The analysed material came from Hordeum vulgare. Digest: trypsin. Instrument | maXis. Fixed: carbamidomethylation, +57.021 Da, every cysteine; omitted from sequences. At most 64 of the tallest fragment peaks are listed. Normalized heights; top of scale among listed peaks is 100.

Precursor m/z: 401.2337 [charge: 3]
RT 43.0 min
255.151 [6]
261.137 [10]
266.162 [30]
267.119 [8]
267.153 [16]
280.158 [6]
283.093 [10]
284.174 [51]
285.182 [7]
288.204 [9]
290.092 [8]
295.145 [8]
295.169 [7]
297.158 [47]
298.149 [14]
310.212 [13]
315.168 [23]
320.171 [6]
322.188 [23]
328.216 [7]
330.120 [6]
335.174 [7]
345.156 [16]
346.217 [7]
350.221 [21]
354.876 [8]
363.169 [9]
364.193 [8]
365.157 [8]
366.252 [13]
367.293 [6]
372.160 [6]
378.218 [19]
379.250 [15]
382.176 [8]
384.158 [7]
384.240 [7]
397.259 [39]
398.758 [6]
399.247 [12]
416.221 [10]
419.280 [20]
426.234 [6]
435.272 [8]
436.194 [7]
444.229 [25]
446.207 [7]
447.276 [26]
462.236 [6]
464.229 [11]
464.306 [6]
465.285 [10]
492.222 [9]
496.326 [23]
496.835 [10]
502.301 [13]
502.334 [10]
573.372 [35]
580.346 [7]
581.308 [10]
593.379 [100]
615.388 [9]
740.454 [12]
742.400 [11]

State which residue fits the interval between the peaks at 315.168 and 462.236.
For a gap of 147.068, the match is phenylalanine (F), with residue mass 147.068.

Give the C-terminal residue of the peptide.
K (lysine).

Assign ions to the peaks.
- y5, 593.379
- y2, 284.174
- b3-H2O, 297.158
- y3, 397.259
- y2-H2O, 266.162
- internal PVLH, 447.276
- b4-H2O, 444.229
- y4, 496.326
- b3, 315.168
- internal VLH, 350.221
- internal QSF-H2O, 345.156
- y3-H2O, 379.250
- internal PVL, 310.212
- y6, 740.454
- internal QSF, 363.169
- internal SFF, 382.176
- b4, 462.236

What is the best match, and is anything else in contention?
VQSFFPVLHK - confident, 99%